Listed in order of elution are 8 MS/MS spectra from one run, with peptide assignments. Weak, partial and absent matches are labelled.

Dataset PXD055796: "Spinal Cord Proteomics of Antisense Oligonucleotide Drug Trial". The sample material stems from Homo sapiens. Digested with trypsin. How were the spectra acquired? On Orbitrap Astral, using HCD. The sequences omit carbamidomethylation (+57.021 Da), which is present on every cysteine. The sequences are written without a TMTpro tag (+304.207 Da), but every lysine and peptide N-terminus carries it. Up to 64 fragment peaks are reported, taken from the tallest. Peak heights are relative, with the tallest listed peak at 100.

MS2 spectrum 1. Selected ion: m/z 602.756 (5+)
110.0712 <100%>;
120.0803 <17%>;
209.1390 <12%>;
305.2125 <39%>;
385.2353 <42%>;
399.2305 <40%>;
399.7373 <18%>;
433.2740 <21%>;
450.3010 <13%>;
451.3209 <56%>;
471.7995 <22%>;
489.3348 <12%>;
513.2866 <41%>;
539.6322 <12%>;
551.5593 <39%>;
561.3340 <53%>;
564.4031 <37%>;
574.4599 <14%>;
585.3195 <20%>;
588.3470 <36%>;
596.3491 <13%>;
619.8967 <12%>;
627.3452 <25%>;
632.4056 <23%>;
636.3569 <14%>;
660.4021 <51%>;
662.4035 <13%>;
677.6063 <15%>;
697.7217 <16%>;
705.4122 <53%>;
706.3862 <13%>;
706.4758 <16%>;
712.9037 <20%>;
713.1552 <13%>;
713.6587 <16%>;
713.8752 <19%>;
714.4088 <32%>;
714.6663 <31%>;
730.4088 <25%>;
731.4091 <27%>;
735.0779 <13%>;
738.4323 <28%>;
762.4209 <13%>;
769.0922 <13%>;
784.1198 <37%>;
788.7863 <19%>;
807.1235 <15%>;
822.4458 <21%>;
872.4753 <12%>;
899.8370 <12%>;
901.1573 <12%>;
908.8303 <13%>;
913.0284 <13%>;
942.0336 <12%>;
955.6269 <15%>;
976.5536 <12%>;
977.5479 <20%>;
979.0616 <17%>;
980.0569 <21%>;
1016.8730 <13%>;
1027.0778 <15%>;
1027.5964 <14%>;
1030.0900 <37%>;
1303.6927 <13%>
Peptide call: QQVHVELDVAKPDLTAALK plus a sodium ion in place of a proton (+21.982 Da), site not determined (prob. 90%)
Fragment ions: 110.0712 [imm(H)]; 305.2125 [cleaved tag]; 399.2305 [b4(2+)]; 433.2740 [b1]; 451.3209 [y1]; 513.2866 [b6(2+)]; 561.3340 [b2]; 564.4031 [y2]; 627.3452 [b8(2+)]; 632.4056 [a3]; 660.4021 [b3]; 662.4035 [y13(3+)]; 705.4122 [y14(3+)]; 706.4758 [y4]; 735.0779 [b14(3+)]; 738.4323 [y15(3+)]; 784.1198 [y16(3+)]

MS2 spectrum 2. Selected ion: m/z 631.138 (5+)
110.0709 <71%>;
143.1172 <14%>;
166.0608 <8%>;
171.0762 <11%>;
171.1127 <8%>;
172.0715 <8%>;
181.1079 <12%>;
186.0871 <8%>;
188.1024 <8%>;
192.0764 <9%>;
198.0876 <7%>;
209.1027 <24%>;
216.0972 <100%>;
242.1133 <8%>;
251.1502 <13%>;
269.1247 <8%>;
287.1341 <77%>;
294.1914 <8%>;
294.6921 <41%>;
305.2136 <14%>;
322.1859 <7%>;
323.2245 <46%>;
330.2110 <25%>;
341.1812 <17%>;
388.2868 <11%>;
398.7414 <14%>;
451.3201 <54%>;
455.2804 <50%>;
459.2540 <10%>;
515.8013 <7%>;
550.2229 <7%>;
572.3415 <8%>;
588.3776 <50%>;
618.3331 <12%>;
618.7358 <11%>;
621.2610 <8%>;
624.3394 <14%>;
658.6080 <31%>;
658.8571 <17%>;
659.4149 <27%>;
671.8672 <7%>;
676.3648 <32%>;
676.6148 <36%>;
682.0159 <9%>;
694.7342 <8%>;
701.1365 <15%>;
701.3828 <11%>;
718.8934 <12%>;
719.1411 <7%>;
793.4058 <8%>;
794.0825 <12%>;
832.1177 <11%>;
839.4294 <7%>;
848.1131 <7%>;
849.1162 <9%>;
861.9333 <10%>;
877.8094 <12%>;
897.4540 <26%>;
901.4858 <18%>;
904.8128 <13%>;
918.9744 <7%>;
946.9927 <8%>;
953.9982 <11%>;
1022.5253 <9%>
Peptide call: unassigned

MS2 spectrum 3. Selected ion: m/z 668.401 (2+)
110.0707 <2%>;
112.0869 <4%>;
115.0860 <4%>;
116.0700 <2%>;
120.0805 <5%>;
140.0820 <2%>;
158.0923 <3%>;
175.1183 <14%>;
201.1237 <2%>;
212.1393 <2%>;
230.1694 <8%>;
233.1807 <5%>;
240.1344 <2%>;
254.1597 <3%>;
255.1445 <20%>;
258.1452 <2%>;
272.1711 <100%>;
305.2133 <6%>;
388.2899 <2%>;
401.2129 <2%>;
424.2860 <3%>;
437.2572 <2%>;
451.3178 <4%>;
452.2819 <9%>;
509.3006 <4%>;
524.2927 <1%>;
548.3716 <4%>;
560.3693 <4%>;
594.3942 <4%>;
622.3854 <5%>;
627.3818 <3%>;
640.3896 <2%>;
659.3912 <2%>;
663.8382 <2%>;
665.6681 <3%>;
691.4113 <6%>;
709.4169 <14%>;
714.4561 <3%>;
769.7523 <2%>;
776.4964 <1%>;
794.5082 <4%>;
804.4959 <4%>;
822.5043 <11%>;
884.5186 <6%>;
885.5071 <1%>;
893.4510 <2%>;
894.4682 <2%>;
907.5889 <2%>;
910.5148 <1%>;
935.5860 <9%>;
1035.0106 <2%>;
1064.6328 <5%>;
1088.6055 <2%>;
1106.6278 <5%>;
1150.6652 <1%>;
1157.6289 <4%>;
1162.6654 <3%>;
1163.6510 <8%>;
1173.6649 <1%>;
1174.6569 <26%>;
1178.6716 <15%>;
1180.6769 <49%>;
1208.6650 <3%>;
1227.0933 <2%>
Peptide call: LYQLLEPR (prob. 98%)
Fragment ions: 112.0869 [imm(R-NH3)]; 158.0923 [y1-NH3]; 175.1183 [y1]; 254.1597 [y2-H2O]; 255.1445 [y2-NH3]; 272.1711 [y2]; 305.2133 [cleaved tag]; 401.2129 [y3]; 627.3818 [y5]; 659.3912 [prec-H2O(2+)]; 691.4113 [b3-H2O]; 709.4169 [b3]; 794.5082 [a4]; 804.4959 [b4-H2O]; 822.5043 [b4]; 907.5889 [a5]; 935.5860 [b5]; 1064.6328 [b6]

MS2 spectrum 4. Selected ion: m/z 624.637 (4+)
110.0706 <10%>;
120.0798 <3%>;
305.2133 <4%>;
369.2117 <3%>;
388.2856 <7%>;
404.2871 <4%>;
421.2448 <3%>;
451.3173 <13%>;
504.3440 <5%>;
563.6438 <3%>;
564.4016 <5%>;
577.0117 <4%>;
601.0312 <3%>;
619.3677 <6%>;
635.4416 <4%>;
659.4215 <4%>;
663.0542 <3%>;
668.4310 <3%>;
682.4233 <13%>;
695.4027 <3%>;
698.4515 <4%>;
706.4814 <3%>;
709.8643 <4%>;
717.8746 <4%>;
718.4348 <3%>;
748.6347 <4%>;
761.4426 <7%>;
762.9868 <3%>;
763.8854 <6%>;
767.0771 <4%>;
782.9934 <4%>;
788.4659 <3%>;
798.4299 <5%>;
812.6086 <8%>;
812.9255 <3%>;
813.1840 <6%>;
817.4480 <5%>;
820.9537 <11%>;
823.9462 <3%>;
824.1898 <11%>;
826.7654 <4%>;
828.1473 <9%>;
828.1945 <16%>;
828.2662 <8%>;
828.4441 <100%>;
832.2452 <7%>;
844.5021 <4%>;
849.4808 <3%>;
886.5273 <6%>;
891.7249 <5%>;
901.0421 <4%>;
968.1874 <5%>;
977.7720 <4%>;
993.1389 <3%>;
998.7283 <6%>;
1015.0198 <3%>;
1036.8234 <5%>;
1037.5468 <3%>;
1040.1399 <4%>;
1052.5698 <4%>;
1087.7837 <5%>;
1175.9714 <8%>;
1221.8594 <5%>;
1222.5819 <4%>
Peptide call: VELDVAKPDLTAALK (prob. 90%)
Fragment ions: 305.2133 [cleaved tag]; 404.2871 [b1]; 451.3173 [y1]; 564.4016 [y2]; 635.4416 [y3]; 682.4233 [b7(2+)]; 706.4814 [y4]; 761.4426 [b4]; 782.9934 [y9(2+)]; 788.4659 [b9(2+)]; 886.5273 [b11-H2O(2+)]

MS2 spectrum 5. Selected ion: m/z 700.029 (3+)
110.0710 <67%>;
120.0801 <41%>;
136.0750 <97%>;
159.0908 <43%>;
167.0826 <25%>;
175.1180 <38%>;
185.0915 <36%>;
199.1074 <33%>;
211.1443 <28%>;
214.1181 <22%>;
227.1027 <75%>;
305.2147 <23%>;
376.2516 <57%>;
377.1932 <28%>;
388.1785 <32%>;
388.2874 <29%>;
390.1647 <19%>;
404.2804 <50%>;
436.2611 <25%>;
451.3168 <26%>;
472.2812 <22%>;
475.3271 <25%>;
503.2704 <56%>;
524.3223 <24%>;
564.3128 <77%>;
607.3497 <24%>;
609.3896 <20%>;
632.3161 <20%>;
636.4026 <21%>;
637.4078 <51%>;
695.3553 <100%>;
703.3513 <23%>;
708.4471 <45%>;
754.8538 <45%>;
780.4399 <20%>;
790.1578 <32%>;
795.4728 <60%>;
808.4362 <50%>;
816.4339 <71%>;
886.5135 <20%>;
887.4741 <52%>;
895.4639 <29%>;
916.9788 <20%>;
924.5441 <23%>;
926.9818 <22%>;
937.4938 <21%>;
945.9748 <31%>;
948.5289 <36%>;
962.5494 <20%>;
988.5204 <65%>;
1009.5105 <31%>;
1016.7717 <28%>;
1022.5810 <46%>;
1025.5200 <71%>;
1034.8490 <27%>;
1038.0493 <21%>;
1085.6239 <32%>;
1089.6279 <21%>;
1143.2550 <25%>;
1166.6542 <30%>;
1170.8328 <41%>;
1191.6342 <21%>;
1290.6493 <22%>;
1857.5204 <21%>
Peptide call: VCMLSNTTAIAEAWAR (prob. 99%)
Fragment ions: 159.0908 [imm(W)]; 175.1180 [y1]; 305.2147 [cleaved tag]; 404.2804 [b1]; 503.2704 [y4]; 564.3128 [b2]; 632.3161 [y5]; 695.3553 [b3]; 703.3513 [y6]; 780.4399 [a4]; 808.4362 [b4]; 816.4339 [y7]; 887.4741 [y8]; 895.4639 [b5]; 988.5204 [y9]; 1009.5105 [b6]; 1290.6493 [y12]

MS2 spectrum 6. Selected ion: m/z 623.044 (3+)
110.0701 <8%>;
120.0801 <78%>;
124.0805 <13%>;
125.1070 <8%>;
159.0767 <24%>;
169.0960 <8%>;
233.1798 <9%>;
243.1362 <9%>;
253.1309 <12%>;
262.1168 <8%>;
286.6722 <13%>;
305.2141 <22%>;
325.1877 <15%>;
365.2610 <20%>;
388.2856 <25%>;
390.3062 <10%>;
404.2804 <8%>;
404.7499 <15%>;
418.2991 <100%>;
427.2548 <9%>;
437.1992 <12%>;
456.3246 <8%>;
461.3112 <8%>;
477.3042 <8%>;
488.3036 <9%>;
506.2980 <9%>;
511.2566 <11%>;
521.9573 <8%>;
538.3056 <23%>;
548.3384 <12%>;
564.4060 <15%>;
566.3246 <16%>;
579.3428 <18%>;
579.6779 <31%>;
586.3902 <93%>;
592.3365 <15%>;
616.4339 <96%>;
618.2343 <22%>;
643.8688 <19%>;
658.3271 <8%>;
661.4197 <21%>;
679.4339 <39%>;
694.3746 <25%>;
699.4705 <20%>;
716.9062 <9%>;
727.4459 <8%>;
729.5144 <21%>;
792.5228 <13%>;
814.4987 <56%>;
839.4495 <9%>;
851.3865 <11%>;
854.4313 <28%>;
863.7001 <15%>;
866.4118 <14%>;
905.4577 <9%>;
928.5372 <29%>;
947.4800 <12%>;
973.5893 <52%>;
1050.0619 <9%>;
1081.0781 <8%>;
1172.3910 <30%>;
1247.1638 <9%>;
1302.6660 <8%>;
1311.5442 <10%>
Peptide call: IPALDNFLDKL (prob. 99%)
Fragment ions: 120.0801 [imm(F)]; 305.2141 [cleaved tag]; 390.3062 [a1]; 418.2991 [b1]; 564.4060 [y2]; 586.3902 [b3]; 661.4197 [y3-H2O]; 679.4339 [y3]; 699.4705 [b4]; 716.9062 [y10-NH3(2+)]; 792.5228 [y4]; 814.4987 [b5]; 928.5372 [b6]

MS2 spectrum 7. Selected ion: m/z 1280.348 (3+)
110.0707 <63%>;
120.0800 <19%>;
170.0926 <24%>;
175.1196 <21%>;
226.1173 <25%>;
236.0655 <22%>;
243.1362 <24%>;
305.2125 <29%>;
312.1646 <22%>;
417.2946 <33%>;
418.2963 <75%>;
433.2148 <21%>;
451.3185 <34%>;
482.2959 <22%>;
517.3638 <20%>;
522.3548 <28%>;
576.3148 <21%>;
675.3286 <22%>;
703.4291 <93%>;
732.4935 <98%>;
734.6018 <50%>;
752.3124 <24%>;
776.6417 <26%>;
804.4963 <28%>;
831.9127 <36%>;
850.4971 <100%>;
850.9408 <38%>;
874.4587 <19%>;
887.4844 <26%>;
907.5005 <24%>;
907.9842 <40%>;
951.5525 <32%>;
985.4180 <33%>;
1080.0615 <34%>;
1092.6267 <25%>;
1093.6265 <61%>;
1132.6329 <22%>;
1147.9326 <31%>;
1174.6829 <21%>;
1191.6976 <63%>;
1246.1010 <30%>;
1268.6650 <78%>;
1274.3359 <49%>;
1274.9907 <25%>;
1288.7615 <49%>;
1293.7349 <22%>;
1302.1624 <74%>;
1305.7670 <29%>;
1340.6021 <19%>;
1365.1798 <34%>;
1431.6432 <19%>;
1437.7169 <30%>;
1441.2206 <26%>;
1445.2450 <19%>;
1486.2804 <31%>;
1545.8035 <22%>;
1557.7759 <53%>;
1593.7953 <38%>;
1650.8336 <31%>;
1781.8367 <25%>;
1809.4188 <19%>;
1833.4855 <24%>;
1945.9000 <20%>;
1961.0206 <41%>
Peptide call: LVGEFLEVTCINPTFICDHPQIMSPLAK via the M+1 peak (prob. 98%)
Fragment ions: 110.0707 [imm(H)]; 120.0800 [imm(F)]; 226.1173 [int(PQ)]; 305.2125 [cleaved tag]; 418.2963 [b1]; 451.3185 [y1]; 517.3638 [b2]; 522.3548 [y2]; 703.4291 [b4]; 732.4935 [y4]; 850.4971 [b5]; 850.9408 [y12(2+)]; 1080.0615 [y16(2+)]; 1092.6267 [b7]; 1093.6265 [b7+i]; 1174.6829 [y8-NH3]; 1191.6976 [b8]; 1274.3359 [prec-NH3(3+)]; 1288.7615 [y9]; 1365.1798 [y21-NH3(2+)]; 1593.7953 [b25-NH3(2+)]; 1961.0206 [y14]

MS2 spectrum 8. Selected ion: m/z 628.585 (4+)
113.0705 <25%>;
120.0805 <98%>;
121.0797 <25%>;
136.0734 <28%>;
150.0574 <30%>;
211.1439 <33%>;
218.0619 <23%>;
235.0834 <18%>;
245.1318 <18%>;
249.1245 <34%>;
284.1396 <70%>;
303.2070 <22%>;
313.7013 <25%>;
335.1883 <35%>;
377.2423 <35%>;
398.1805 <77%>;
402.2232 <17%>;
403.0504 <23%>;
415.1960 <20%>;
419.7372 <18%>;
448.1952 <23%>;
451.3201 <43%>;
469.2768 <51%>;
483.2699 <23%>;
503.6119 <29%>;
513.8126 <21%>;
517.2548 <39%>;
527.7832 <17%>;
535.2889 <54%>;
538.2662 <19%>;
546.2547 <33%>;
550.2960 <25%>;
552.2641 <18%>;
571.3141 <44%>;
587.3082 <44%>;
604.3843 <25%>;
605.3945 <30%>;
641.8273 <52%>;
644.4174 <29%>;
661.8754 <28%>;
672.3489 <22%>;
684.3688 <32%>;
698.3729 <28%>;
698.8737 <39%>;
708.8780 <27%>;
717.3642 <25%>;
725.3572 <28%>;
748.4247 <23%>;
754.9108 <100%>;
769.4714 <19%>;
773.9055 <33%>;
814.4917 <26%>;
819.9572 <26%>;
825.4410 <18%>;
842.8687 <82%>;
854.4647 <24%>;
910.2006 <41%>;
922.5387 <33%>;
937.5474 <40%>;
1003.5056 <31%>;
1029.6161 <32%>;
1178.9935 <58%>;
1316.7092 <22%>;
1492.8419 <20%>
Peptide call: HEPIGVCGQIIPWNFPLVM (prob. 90%)
Fragment ions: 120.0805 [imm(F)]; 150.0574 [y1]; 249.1245 [y2]; 398.1805 [int(PWN)]; 419.7372 [b5(2+)]; 448.1952 [int(WNF)]; 469.2768 [b6(2+)]; 571.3141 [b2]; 641.8273 [b9(2+)]; 698.3729 [b10(2+)]; 698.8737 [b10(2+)+i]; 754.9108 [b11(2+)]; 937.5474 [b6]; 1003.5056 [y8]